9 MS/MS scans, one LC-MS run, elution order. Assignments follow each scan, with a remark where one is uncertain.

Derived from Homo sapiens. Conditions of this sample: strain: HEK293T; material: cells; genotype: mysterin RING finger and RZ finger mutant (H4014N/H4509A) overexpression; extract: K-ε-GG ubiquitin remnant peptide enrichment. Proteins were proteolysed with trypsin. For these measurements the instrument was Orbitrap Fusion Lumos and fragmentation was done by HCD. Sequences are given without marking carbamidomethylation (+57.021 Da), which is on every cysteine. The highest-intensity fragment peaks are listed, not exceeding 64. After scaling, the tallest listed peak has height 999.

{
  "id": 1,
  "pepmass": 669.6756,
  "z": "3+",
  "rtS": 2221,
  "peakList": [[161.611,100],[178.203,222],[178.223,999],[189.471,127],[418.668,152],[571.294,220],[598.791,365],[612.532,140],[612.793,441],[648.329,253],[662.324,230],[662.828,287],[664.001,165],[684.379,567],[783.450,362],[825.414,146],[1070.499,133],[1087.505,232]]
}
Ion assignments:
571.29 → y5
684.38 → y6 +L
783.45 → y7 +V
825.41 → y15++
1087.51 → b9
612.79 → b10++ +H
662.32 → b11++ +V
1070.50 → b9-NH3
664.00 → p-NH3+++
662.83 → b11++ 13C
Top hit: DK[+114.0429]ADRTQTGHVLGNPQR, 0.90
Mass error: +0.4 ppm | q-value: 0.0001 | Observed mass: 2006.005 Da

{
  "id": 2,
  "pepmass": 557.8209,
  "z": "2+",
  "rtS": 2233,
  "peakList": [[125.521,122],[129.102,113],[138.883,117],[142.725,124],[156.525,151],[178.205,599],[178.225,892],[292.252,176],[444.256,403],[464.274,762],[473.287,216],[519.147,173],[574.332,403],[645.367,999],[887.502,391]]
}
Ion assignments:
473.29 → y4
574.33 → y5 +T
645.37 → y6 +A
887.50 → y7 +K[+114.0429]
444.26 → y7++
Top hit: AGVK[+114.0429]ATLNAR, 0.90
Mass error: +1.6 ppm | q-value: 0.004 | Observed mass: 1113.627 Da

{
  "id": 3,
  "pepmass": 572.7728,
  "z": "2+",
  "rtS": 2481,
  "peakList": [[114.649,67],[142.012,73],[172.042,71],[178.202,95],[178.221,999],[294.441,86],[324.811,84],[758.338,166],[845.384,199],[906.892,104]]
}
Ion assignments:
758.34 → y6
845.38 → y7 +S
Top hit: GK[+114.0429]SSFFSDR, 0.90
Mass error: +0.1 ppm | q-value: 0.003 | Observed mass: 1143.531 Da

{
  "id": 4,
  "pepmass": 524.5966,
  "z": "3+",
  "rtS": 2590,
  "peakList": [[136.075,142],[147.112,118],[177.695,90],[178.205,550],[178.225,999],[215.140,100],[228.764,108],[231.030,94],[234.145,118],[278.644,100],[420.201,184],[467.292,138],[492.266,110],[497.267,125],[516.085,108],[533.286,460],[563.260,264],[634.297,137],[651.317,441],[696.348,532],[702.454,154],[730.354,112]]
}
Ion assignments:
420.20 → y3 +NMR
533.29 → y4 +L
696.35 → y5 +Y
563.26 → b4
634.30 → b5 +A
136.08 → immonium Y
Top hit: YRQDAK[+114.0429]YLNMR, 0.99
Mass error: +0.3 ppm | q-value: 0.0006 | Observed mass: 1570.768 Da

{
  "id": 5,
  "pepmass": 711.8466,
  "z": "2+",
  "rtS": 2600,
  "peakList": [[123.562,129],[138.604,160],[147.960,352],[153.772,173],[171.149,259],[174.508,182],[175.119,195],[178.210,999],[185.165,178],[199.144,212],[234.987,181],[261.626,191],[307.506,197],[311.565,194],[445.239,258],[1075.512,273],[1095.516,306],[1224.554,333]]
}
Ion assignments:
175.12 → y1 +R
1095.52 → y8
1224.55 → y9 +E
199.14 → b2 +VV
171.15 → a2
Top hit: VVEGFTDEEK[+114.0429]R, 0.90
Mass error: -0.0 ppm | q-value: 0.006 | Observed mass: 1421.679 Da

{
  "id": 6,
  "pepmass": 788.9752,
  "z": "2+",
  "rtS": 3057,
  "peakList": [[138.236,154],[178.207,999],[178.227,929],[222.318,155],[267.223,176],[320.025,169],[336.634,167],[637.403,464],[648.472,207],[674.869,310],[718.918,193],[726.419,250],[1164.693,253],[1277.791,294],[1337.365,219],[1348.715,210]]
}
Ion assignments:
637.40 → y6
1164.69 → y11
1277.79 → y12 +L
726.42 → b6
Top hit: GK[+114.0429]LEAIITPPPAKK, 0.90
Mass error: +0.6 ppm | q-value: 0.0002 | Observed mass: 1575.936 Da

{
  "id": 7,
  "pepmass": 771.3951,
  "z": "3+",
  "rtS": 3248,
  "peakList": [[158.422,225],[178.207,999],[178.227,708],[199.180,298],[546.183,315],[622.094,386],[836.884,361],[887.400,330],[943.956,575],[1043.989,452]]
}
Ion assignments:
836.88 → y14++
887.40 → y15++ +T
943.96 → y16++ +I
199.18 → a2
Top hit: ILAQITGTEHLKESEADNTK[+114.0429], 0.30; ILAQITGTEHLK[+114.0429]ESEADNTK, 0.25; something else, 0.45
Observed mass: 2311.163 Da

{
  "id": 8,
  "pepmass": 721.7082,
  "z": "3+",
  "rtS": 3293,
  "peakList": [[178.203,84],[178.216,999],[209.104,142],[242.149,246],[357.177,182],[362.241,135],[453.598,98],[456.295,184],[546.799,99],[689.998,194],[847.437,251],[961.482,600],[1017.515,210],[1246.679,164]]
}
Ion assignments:
362.24 → y3 +SKK
1246.68 → y11
847.44 → y15++
961.48 → y17++ +DL
242.15 → b2 +LQ
357.18 → b3 +D
Top hit: LQDLSSCITQGK[+114.0429]DAAVSKK, 0.75; LQDLSSCITQGKDAAVSK[+114.0429]K, 0.10
Observed mass: 2162.103 Da

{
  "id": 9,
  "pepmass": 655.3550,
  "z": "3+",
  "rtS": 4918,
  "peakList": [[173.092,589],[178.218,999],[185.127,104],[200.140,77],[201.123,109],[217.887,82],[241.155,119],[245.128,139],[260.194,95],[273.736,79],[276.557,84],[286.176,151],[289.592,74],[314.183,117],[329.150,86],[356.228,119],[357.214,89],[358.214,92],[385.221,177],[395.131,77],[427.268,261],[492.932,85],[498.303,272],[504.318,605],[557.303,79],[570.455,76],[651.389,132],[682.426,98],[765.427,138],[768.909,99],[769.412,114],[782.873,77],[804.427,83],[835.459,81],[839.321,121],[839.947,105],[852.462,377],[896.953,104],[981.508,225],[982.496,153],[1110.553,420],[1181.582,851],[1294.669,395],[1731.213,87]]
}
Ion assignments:
260.19 → y2 +IK
504.32 → y4 +PF
651.39 → y5 +F
765.43 → y6 +N
852.46 → y7 +S
981.51 → y8 +E
1110.55 → y9 +E
1181.58 → y10 +A
1294.67 → y11 +I
768.91 → y12++ +K[+114.0429]
804.43 → y13++ +A
839.95 → y14++ +A
173.09 → b2 +TA
286.18 → b3 +L
357.21 → b4 +A
185.13 → int. AL
245.13 → int. FP
314.18 → int. AK[+114.0429]
356.23 → int. K[+114.0429]I
358.21 → int. PFI
385.22 → int. AAK[+114.0429]
427.27 → int. AK[+114.0429]I
498.30 → int. LAAK[+114.0429]
769.41 → y12++ 13C
Top hit: TALAAK[+114.0429]IAEESNFPFIK, 0.99
Mass error: +0.9 ppm | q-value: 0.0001 | Observed mass: 1963.043 Da